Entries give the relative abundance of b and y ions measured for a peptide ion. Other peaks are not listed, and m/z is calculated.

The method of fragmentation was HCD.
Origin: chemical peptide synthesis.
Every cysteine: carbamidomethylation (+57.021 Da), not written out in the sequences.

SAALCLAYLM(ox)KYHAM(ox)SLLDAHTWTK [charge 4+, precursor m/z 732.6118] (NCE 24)
147.113;0.12 (y_1)
159.076;0.60 (b_2)
230.114;0.86 (b_3)
336.677;0.05 (y_5^2)
343.198;0.31 (b_4)
372.195;0.51 (y_6^2)
434.240;0.05 (y_3)
503.228;0.06 (b_5)
535.287;0.13 (y_4)
586.309;0.07 (y_10^2)
616.312;0.06 (b_6)
655.650;0.07 (y_16^3)
659.827;0.14 (y_11^2)
672.346;0.17 (y_5)
687.349;0.09 (b_7)
693.345;0.91 (y_17^3)
695.345;0.20 (y_12^2)
701.349;0.14 (b_12^2)
743.383;0.08 (y_6)
747.699;0.18 (y_18^3)
771.378;0.43 (y_19^3)
798.387;0.06 (b_21^3)
805.397;0.07 (b_14^2)
809.073;0.49 (y_20^3)
845.406;0.08 (y_14^2)
858.410;0.19 (y_7)
862.417;1.00 (y_21^3)
900.111;0.59 (y_22^3)
923.790;0.93 (y_23^3)
947.469;0.09 (y_24^3)
971.495;0.18 (y_8)
978.973;0.09 (b_17^2)
1039.514;0.09 (y_17^2)
1093.028;0.24 (b_19^2)
1318.646;0.07 (y_11)

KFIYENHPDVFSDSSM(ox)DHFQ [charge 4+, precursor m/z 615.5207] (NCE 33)
147.076;0.93 (y_1)
276.171;0.17 (b_2)
294.145;0.25 (y_2)
347.137;0.08 (y_5^2)
389.255;0.15 (b_3)
390.653;0.20 (y_6^2)
431.204;0.22 (y_3)
434.169;0.09 (y_7^2)
466.735;0.08 (b_7^2)
491.682;0.01 (y_8^2)
493.242;0.02 (b_12^3)
515.261;0.02 (b_8^2)
546.231;0.35 (y_4)
552.318;0.04 (b_4)
572.775;0.91 (b_9^2)
622.309;1.00 (b_10^2)
681.361;0.04 (b_5)
693.266;0.41 (y_5)
695.843;0.31 (b_11^2)
739.359;0.13 (b_12^2)
780.298;0.27 (y_6)
795.404;0.04 (b_6)
796.873;0.30 (b_13^2)
840.389;0.04 (b_14^2)
867.330;0.12 (y_7)
932.462;0.19 (b_7)
982.357;0.04 (y_8)
1069.389;0.02 (y_9)
1243.611;0.02 (b_10)

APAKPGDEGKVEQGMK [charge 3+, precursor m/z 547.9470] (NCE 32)
147.113;0.17 (y_1)
169.097;0.21 (b_2)
240.134;0.09 (b_3)
368.229;0.08 (b_4)
438.734;0.10 (y_8^2)
463.233;0.06 (y_4)
503.255;0.12 (y_9^2)
589.280;0.08 (y_11^2)
592.276;0.10 (y_5)
637.330;0.09 (b_7)
637.806;1.00 (y_12^2)
691.344;0.21 (y_6)
701.853;0.19 (y_13^2)
737.372;0.29 (y_14^2)
785.898;0.15 (y_15^2)
819.439;0.05 (y_7)
823.394;0.05 (b_9)
1005.503;0.05 (y_9)
1274.604;0.10 (y_12)

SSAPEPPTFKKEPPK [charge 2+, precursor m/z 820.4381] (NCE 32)
147.113;0.02 (y_1)
175.071;0.03 (b_2)
244.166;0.12 (y_2)
341.218;0.37 (y_3)
343.161;0.03 (b_4)
470.261;0.02 (y_4)
472.204;0.05 (b_5)
536.313;0.06 (y_9^2)
584.840;1.00 (y_10^2)
598.356;0.04 (y_5)
697.888;0.22 (y_12^2)
726.451;0.02 (y_6)
733.406;0.08 (y_13^2)
776.922;0.02 (y_14^2)
873.519;0.02 (y_7)
974.567;0.02 (y_8)
1071.620;0.10 (y_9)
1168.672;0.32 (y_10)
1170.615;0.03 (b_11)
1297.715;0.03 (y_11)
1299.658;0.12 (b_12)
1394.768;0.08 (y_12)

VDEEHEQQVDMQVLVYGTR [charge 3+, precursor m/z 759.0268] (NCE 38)
175.119;0.55 (y_1)
215.103;0.24 (b_2)
333.188;0.26 (y_3)
496.251;0.71 (y_4)
498.207;0.10 (b_8^2)
595.320;0.55 (y_5)
605.255;0.23 (b_10^2)
610.247;0.11 (b_5)
708.404;1.00 (y_6)
739.289;0.29 (b_6)
807.472;0.68 (y_7)
867.348;0.38 (b_7)
935.531;0.35 (y_8)
995.406;0.50 (b_8)
1066.571;0.11 (y_9)
1181.598;0.21 (y_10)
1209.502;0.35 (b_10)

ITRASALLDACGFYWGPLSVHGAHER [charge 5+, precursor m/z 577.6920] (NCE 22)
175.119;0.01 (y_1)
215.139;0.01 (b_2)
300.677;0.01 (b_6^2)
353.673;0.01 (y_6^2)
357.219;0.08 (b_7^2)
368.197;0.10 (y_10^3)
371.240;0.01 (b_3)
387.204;0.08 (y_11^3)
403.207;0.01 (y_7^2)
413.761;0.08 (b_8^2)
441.220;0.01 (y_3)
442.277;0.01 (b_4)
446.723;0.05 (y_8^2)
449.230;0.17 (y_12^3)
471.274;0.16 (b_9^2)
503.265;0.03 (y_9^2)
503.585;0.11 (y_13^3)
506.793;0.07 (b_10^2)
512.258;0.01 (y_4)
529.309;0.01 (b_5)
551.791;0.52 (y_10^2)
552.607;0.01 (y_14^3)
569.279;0.04 (y_5)
571.615;0.03 (y_15^3)
580.302;1.00 (y_11^2)
586.808;0.04 (b_11^2)
600.346;0.16 (b_6)
615.319;0.14 (b_12^2)
624.958;0.20 (y_16^3)
648.637;0.05 (y_17^3)
673.342;0.80 (y_12^2)
686.979;0.05 (y_18^3)
688.853;0.11 (b_13^2)
706.338;0.04 (y_6)
713.430;0.31 (b_7)
724.674;0.06 (y_19^3)
754.873;0.34 (y_13^2)
762.369;0.02 (y_20^3)
770.385;0.06 (b_14^2)
805.406;0.01 (y_7)
826.515;0.06 (b_8)
828.408;0.05 (y_14^2)
856.918;0.12 (y_15^2)
891.935;0.01 (b_16^2)
892.438;0.02 (y_8)
936.934;0.02 (y_16^2)
941.541;0.03 (b_9)
972.452;0.01 (y_17^2)
1012.579;0.02 (b_10)
1229.631;0.01 (b_12)
1376.699;0.01 (b_13)

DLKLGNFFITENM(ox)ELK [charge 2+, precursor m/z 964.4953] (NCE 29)
147.113;0.18 (y_1)
229.118;0.10 (b_2)
260.197;0.28 (y_2)
357.213;0.28 (b_3)
389.239;0.09 (y_3)
470.297;1.00 (b_4)
527.319;0.32 (b_5)
536.275;0.12 (y_4)
641.362;0.20 (b_6)
650.318;0.30 (y_5)
779.360;0.17 (y_6)
786.392;0.02 (y_13^2)
788.430;0.18 (b_7)
834.901;0.01 (b_14^2)
850.440;0.51 (y_14^2)
880.408;0.69 (y_7)
891.443;0.02 (b_15^2)
906.982;0.29 (y_15^2)
935.499;0.12 (b_8)
993.492;0.35 (y_8)
1048.583;0.18 (b_9)
1140.561;0.50 (y_9)
1149.630;0.05 (b_10)
1278.673;0.07 (b_11)
1287.629;0.27 (y_10)
1392.716;0.04 (b_12)
1401.672;0.15 (y_11)
1458.693;0.63 (y_12)
1571.777;0.38 (y_13)
1668.794;0.04 (b_14)

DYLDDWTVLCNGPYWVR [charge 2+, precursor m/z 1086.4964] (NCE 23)
175.119;0.32 (y_1)
274.187;0.34 (y_2)
279.098;0.22 (b_2)
392.182;0.12 (b_3)
460.267;0.30 (y_3)
507.209;0.11 (b_4)
622.235;0.19 (b_5)
720.383;0.29 (y_5)
775.882;0.10 (y_12^2)
777.404;0.44 (y_6)
808.315;0.30 (b_6)
833.396;0.02 (y_13^2)
890.909;0.02 (y_14^2)
891.447;0.35 (y_7)
909.362;0.33 (b_7)
947.451;0.11 (y_15^2)
1008.431;0.33 (b_8)
1051.478;0.91 (y_8)
1121.515;0.33 (b_9)
1164.562;1.00 (y_9)
1263.630;0.29 (y_10)
1281.546;0.06 (b_10)
1364.678;0.27 (y_11)
1452.610;0.03 (b_12)
1550.757;0.03 (y_12)

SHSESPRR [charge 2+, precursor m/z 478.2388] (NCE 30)
175.119;0.68 (y_1)
225.098;1.00 (b_2)
312.130;0.14 (b_3)
366.193;0.14 (y_6^2)
428.273;0.06 (y_3)
434.723;0.25 (y_7^2)
441.173;0.15 (b_4)
515.305;0.28 (y_4)
644.347;0.12 (y_5)
731.379;0.52 (y_6)
781.359;0.18 (b_7)